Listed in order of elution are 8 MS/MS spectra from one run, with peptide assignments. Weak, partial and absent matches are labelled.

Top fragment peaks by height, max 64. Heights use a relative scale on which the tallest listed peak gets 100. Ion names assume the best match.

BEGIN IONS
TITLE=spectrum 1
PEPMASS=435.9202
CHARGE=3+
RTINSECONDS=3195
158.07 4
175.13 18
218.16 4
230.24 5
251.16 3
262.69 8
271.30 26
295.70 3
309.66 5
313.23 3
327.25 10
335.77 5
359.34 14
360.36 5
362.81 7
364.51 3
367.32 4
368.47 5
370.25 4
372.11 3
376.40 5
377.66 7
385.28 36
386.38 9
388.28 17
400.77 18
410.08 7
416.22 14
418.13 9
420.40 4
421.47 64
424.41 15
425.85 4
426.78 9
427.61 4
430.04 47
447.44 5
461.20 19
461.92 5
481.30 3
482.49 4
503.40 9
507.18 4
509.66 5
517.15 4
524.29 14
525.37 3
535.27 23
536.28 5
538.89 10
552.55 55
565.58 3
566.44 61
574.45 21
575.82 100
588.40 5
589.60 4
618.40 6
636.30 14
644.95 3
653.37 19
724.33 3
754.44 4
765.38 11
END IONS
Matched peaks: 175.13 [y1 +R], 385.28 [y3 +PI], 271.30 [y4^2 +R], 503.40 [y8^2], 388.28 [b2 +[TMT6plex]-AS], 535.27 [b3 +F], 636.30 [b4 +T], 765.38 [b5 +E], 461.20 [b6^2 +R], 566.44 [b8^2 +PI], 158.07 [y1-NH3], 524.29 [y4-NH3], 653.37 [y5-NH3], 370.25 [b2-H2O], 430.04 [precursor-H2O^3], 525.37 [y4-NH3 13C], 536.28 [b3 13C]
Putative peptide: [TMT6plex]-ASFTERPIR
ID confidence: 99%
Modifications: a TMT 6/10/11-plex tag on the N-terminus; From protein: F-box domain-containing protein (PAPYR_8922, A0ABQ8U9N6); Protein positions: 405-413

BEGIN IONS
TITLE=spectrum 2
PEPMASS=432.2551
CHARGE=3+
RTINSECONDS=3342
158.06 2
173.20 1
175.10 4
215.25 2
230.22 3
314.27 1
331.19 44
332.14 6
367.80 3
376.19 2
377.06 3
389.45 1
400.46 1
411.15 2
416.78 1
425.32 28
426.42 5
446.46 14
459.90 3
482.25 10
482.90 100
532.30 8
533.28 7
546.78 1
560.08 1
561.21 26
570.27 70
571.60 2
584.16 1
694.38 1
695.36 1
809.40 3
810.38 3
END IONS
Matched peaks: 175.10 [y1 +R], 331.19 [y3 +VG], 561.21 [y5 +DD], 459.90 [y6^2 +K[TMT6plex]], 367.80 [b2^2 +[TMT6plex]-FK[TMT6plex]], 425.32 [b3^2 +D], 482.90 [b4^2 +D], 532.30 [b5^2 +V], 158.06 [y1-NH3]
Putative peptide: [TMT6plex]-FK[TMT6plex]DDVGR
ID confidence: 95%
Modifications: a TMT 6/10/11-plex tag on the N-terminus and a TMT 6/10/11-plex tag on K2; From protein: Pre-mRNA-splicing factor SYF1 (PAPYR_5977, A0ABQ8ULS6); Protein positions: 235-241

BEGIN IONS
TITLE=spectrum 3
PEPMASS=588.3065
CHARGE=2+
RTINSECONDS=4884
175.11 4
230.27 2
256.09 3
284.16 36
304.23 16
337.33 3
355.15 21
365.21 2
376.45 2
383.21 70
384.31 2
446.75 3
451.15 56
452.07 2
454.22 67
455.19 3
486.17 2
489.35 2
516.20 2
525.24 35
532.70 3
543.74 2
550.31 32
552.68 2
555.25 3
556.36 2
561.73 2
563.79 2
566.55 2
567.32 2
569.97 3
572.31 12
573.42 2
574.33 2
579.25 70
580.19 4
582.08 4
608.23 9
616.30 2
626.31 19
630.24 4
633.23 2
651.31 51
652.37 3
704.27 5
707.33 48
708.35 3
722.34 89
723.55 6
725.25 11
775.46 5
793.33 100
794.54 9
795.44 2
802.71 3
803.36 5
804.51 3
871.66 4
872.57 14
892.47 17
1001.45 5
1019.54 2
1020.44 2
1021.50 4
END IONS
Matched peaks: no ion series assigned
Putative peptide: not identified

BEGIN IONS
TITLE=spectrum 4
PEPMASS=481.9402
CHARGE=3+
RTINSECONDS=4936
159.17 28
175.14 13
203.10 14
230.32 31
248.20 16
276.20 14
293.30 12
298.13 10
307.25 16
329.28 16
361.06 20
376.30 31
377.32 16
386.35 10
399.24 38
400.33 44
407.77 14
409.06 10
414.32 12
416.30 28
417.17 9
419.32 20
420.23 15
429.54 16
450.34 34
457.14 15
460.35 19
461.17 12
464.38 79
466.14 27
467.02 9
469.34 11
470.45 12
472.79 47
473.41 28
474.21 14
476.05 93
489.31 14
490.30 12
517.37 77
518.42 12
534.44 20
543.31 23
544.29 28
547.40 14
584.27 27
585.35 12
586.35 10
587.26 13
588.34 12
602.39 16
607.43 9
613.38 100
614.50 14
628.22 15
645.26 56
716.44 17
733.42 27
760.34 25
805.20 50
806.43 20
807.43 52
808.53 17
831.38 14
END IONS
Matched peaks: 175.14 [y1 +R], 460.35 [y4 +TIA], 517.37 [y5 +G], 645.26 [y6 +Q], 831.38 [y7 +W], 416.30 [y7^2], 329.28 [b1 +[TMT6plex]-V], 613.38 [b3 +FH], 307.25 [b3^2], 400.33 [b4^2 +W], 464.38 [b5^2 +Q], 543.31 [b7^2 +GT], 159.17 [Imm-W], 518.42 [y5 13C], 614.50 [b3 13C]
Putative peptide: [TMT6plex]-VFHWQGTIAR
ID confidence: 98%
Modifications: a TMT 6/10/11-plex tag on the N-terminus; From protein: RNA-binding protein (PAPYR_3612, A0ABQ8UN51); Protein positions: 48-57

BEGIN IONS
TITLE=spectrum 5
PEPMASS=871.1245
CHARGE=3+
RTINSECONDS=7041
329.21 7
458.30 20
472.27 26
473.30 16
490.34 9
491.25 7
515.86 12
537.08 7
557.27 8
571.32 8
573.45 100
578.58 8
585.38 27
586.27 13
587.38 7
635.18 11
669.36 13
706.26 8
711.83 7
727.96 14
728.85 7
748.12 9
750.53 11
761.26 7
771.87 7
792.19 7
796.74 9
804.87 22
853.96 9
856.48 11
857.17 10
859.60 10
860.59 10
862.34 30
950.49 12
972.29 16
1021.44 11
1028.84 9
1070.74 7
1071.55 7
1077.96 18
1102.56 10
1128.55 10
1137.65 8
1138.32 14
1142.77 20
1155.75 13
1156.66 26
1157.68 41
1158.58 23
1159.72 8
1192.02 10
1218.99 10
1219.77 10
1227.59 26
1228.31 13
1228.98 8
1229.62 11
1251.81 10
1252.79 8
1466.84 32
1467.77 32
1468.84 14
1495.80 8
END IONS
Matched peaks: 669.36 [y5], 1070.74 [y9], 1157.68 [y10 +S], 1466.84 [y13 +PLV], 1021.44 [y18^2], 1077.96 [y19^2 +I], 329.21 [b1 +[TMT6plex]-V], 458.30 [b2 +E], 571.32 [b3 +I], 515.86 [b7^2], 573.45 [b8^2 +D], 727.96 [b11^2 +PLV], 771.87 [b12^2 +S], 972.29 [b16^2], 1028.84 [b17^2 +L], 1102.56 [b18^2 +F], 1137.65 [b19^2 +A], 1218.99 [b20^2 +Y], 860.59 [y15-H2O^2], 856.48 [b6-H2O], 1128.55 [b8-NH3 or b19-H2O^2], 1158.58 [y10 13C], 1467.77 [y13 13C]
Putative peptide: [TMT6plex]-VEITSDRDPLVSGQSELFAYR
ID confidence: 99%
Modifications: a TMT 6/10/11-plex tag on the N-terminus; From protein: Uncharacterized protein (PAPYR_9201, A0ABQ8U8Z6); Protein positions: 795-815

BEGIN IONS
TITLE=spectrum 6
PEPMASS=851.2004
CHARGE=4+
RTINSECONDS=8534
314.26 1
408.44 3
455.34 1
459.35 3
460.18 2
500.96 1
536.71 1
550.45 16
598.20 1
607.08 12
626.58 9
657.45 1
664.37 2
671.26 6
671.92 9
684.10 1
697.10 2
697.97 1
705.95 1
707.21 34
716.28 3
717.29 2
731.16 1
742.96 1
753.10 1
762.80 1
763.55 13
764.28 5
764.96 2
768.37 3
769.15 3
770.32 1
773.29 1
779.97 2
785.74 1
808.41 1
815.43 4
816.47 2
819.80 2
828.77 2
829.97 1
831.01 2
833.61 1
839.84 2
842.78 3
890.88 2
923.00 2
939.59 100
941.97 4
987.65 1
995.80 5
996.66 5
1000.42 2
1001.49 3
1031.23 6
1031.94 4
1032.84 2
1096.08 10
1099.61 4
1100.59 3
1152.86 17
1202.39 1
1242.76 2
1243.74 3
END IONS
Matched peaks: 626.58 [y13^3], 995.80 [y14^2 +I], 1031.23 [y15^2 +A], 716.28 [b5], 815.43 [b6 +V], 1099.61 [b9 +GQV], 550.45 [b9^2], 607.08 [b10^2 +I], 707.21 [b12^2 +EA], 763.55 [b13^2 +I], 816.47 [b6 13C], 1100.59 [b9 13C]
Putative peptide: [TMT6plex]-AGWTAVGQVIEAIPK[TMT6plex]PMQC[Carbamidomethyl]EC[Carbamidomethyl]VETLR
ID confidence: 90%
Modifications: a TMT 6/10/11-plex tag on the N-terminus, a TMT 6/10/11-plex tag on K15, carbamidomethylation on C19 and carbamidomethylation on C21; From protein: Stalled ribosome sensor GCN1-like HEAT repeats region domain-containing protein (PAPYR_2126, A0ABQ8UUW6); Protein positions: 511-536

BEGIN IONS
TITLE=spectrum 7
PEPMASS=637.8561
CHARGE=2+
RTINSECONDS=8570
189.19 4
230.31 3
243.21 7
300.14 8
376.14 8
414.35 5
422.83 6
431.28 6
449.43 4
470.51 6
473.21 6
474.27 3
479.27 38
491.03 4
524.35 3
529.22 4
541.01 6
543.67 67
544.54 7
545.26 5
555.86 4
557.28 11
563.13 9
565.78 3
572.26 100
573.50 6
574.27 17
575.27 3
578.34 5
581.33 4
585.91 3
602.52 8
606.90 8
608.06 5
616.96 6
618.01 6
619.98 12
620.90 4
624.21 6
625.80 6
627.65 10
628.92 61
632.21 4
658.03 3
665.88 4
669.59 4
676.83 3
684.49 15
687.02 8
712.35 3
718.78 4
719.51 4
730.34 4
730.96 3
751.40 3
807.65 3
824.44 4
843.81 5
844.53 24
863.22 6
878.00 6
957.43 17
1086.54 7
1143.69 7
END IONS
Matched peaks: 189.19 [y2 +GL], 431.28 [y4 +LE], 414.35 [b2 +[TMT6plex]-AI], 844.53 [b6], 957.43 [b7 +L], 1086.54 [b8 +E], 1143.69 [b9 +G], 300.14 [y3-H2O], 473.21 [a3], 602.52 [a4], 628.92 [precursor-H2O^2]
Putative peptide: [TMT6plex]-AISEDVLEGL
ID confidence: 75%

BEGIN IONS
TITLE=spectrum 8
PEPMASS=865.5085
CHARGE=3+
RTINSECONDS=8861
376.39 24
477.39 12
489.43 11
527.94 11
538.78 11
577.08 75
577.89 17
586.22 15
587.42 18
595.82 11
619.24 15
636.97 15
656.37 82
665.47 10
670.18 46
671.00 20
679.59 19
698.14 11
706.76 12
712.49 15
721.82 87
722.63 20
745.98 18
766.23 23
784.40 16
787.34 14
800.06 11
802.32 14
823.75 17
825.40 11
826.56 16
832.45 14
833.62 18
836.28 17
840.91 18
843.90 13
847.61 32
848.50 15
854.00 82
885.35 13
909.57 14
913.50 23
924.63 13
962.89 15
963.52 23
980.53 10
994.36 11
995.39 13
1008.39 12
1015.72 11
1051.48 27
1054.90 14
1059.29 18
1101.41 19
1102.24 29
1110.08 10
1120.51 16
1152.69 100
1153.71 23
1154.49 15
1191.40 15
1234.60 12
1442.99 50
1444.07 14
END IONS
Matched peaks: 670.18 [y6], 826.56 [y8 +GV], 913.50 [y9 +S], 1152.69 [y12 +PAA], 577.08 [y12^2], 712.49 [y15^2 +TGI], 1054.90 [y22^2], 586.22 [b4], 665.47 [b12^2], 1442.99 [b13 +I], 721.82 [b13^2], 885.35 [b17^2], 963.52 [b19^2 +GV], 656.37 [b12-H2O^2], 1059.29 [b21-H2O^2], 671.00 [y6 13C], 1444.07 [b13 13C]
Putative peptide: [TMT6plex]-GVTVSIANTVTGIPAASGVPILTAR
ID confidence: 90%
Modifications: a TMT 6/10/11-plex tag on the N-terminus; From protein: IPT/TIG domain-containing protein (PAPYR_7609, A0ABQ8UGG6); Protein positions: 383-407

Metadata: The sample was sourced from Paratrimastix pyriformis. Recorded for this sample: material: cells; tmt channels: differential centrifugation subcellular fractions (LOPIT). The protease here was trypsin. The spectra come from Orbitrap Fusion, and fragmentation was by CID. Expect fragment mass errors of up to 0.5 m/z.